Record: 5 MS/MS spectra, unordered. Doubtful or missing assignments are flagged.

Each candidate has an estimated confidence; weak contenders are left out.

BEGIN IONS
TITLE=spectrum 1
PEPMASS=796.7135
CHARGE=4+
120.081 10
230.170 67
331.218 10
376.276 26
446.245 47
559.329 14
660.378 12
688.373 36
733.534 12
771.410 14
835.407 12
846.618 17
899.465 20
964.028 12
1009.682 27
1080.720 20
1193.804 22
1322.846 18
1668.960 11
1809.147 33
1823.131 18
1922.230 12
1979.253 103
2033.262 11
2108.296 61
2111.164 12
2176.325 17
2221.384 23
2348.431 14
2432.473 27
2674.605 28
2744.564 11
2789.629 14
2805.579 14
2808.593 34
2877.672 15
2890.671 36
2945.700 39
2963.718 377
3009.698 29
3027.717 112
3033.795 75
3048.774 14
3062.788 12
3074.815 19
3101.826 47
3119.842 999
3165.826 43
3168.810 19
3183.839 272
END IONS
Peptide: [+229.1629]-TDLEM[+15.9949]QIEGLK[+229.1629]EELAYLK[+229.1629]K[+229.1629], high
Fragment annotation: 230.170 -> tag ion | 331.218 -> b1 | 376.276 -> y1 | 446.245 -> b2 | 559.329 -> b3 | 660.378 -> a4 | 688.373 -> b4 | 733.534 -> y2 | 771.410 -> b5-CH4SO | 835.407 -> b5 | 846.618 -> y3 | 899.465 -> b6-CH4SO | 1009.682 -> y4 | 1080.720 -> y5 | 1193.804 -> y6 | 1322.846 -> y7 | 1668.960 -> b11-CH4SO | 1809.147 -> y9 | 1922.230 -> y10 | 1979.253 -> y11 | 2108.296 -> y12 | 2111.164 -> b15-CH4SO | 2221.384 -> y13 | 2432.473 -> y15-CH4SO | 2674.605 -> y17-CH4SO | 2744.564 -> b18-CH4SO | 2789.629 -> y18-CH4SO | 2808.593 -> b18 | 3183.839 -> precursor

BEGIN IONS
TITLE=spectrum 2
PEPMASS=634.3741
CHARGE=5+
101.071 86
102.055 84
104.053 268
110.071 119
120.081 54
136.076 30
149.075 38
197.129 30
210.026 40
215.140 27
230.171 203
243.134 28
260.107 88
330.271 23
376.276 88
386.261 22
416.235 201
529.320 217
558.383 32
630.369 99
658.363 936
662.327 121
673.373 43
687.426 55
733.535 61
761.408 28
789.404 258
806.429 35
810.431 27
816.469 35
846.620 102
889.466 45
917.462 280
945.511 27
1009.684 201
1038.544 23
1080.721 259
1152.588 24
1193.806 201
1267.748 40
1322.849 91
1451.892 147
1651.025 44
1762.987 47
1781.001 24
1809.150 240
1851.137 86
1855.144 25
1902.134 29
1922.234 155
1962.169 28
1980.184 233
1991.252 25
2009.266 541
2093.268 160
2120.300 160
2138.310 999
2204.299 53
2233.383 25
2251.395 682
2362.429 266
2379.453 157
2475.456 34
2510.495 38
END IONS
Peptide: [+229.1629]-ADLEMQIESLK[+229.1629]EELAYLK[+229.1629]K[+229.1629], high
Fragment annotation: 101.071 -> imm(Q) | 102.055 -> imm(E) | 104.053 -> imm(M) | 136.076 -> imm(Y) | 215.140 -> int. LE-CO | 230.171 -> tag ion | 243.134 -> int. LE | 260.107 -> int. MQ | 376.276 -> y1 | 416.235 -> b2 | 529.320 -> b3 | 558.383 -> int. SLK[+229.1629] | 630.369 -> a4 | 658.363 -> b4 | 687.426 -> int. ESLK[+229.1629] | 733.535 -> y2 | 761.408 -> a5 | 789.404 -> b5 | 846.620 -> y3 | 889.466 -> a6 | 917.462 -> b6 | 1009.684 -> y4 | 1080.721 -> y5 | 1193.806 -> y6 | 1322.849 -> y7 | 1451.892 -> y8 | 1809.150 -> y9 | 1922.234 -> y10 | 1991.252 -> y11-H2O | 2009.266 -> y11 | 2120.300 -> y12-H2O | 2138.310 -> y12 | 2233.383 -> y13-H2O | 2251.395 -> y13 | 2362.429 -> y14-NH3 | 2379.453 -> y14 | 2510.495 -> y15

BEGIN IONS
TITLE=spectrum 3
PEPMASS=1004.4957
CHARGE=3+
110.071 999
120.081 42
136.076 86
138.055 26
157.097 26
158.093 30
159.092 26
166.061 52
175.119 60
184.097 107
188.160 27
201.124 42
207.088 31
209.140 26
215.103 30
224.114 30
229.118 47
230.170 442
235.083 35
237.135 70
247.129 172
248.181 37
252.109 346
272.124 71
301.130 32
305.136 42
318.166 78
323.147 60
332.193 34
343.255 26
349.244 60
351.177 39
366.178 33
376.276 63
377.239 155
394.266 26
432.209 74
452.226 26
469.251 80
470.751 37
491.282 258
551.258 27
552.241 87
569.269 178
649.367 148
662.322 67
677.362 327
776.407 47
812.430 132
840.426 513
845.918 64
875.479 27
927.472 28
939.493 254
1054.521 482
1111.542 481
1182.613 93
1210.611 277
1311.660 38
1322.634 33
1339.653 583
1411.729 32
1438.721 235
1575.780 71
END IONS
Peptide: none found

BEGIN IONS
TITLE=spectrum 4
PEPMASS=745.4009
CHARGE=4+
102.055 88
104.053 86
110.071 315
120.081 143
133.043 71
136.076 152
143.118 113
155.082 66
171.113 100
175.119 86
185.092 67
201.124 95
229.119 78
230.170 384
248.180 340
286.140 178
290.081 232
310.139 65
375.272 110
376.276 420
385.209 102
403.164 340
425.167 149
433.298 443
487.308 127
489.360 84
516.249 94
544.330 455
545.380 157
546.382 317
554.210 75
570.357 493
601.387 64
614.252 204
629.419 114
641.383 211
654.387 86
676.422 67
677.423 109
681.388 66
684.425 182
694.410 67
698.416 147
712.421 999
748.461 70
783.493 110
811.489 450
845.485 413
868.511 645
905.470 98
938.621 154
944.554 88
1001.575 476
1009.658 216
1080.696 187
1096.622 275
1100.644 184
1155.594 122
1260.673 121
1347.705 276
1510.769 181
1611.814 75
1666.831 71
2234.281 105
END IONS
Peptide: [+229.1629]-SK[+42.0106]GPAVGIDLGTTYSC[+57.0215]VGVFQHGK[+229.1629], high
Fragment annotation: 110.071 -> imm(H) | 120.081 -> imm(F) | 133.043 -> imm(C(cam)) | 136.076 -> imm(Y) | 143.118 -> imm(K(ac)) | 155.082 -> int. GP | 171.113 -> int. AV | 201.124 -> int. ID-CO | 229.119 -> int. ID | 230.170 -> tag ion | 286.140 -> int. GID | 376.276 -> y1 | 385.209 -> int. VGID | 433.298 -> y2 | 487.308 -> b2 | 544.330 -> b3 | 570.357 -> y3 | 641.383 -> b4 | 681.388 -> y4-NH3 | 684.425 -> a5 | 694.410 -> b5-H2O | 698.416 -> y4 | 712.421 -> b5 | 783.493 -> a6 | 811.489 -> b6 | 845.485 -> y5 | 868.511 -> b7 | 944.554 -> y6 | 1001.575 -> y7 | 1096.622 -> b9 | 1100.644 -> y8 | 1260.673 -> y9 | 1347.705 -> y10 | 1510.769 -> y11 | 1611.814 -> y12

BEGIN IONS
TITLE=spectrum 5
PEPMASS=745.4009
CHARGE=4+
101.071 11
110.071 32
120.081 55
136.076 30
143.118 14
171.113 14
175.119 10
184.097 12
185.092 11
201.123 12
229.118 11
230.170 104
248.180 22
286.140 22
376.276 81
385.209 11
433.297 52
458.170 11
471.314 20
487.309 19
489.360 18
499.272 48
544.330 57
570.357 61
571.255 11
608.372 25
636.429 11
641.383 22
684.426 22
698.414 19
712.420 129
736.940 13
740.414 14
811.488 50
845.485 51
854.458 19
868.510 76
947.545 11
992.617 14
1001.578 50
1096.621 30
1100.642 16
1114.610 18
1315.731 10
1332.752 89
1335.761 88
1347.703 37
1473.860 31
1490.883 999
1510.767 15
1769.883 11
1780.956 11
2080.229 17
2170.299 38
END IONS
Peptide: [+229.1629]-SK[+42.0106]GPAVGIDLGTTYSC[+57.0215]VGVFQHGK[+229.1629], high
Fragment annotation: 101.071 -> imm(Q) | 110.071 -> imm(H) | 120.081 -> imm(F) | 136.076 -> imm(Y) | 143.118 -> imm(K(ac)) | 230.170 -> tag ion | 286.140 -> int. GID | 376.276 -> y1 | 385.209 -> int. VGID | 433.297 -> y2 | 487.309 -> b2 | 544.330 -> b3 | 570.357 -> y3 | 641.383 -> b4 | 684.426 -> a5 | 698.414 -> y4 | 712.420 -> b5 | 811.488 -> b6 | 845.485 -> y5 | 868.510 -> b7 | 1001.578 -> y7 | 1096.621 -> b9 | 1100.642 -> y8 | 1347.703 -> y10 | 1510.767 -> y11 | 1769.883 -> y14

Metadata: organism=Homo sapiens. Pilot study mapping proteome and phosphoproteome changes in Barrett's esophagus lesions versus paired adjacent normal squamous tissue and biopsies from non-Barrett's patients. Two cohorts of ten biopsies each (discovery, deeply fractionated; validation, shallow) were TMT-multiplexed, with phosphopeptide enrichment. Digested with trypsin. The experiment used Q Exactive HF-X as its mass spectrometer. Where isotope peaks gave a fragment's charge, it was converted to its singly charged m/z.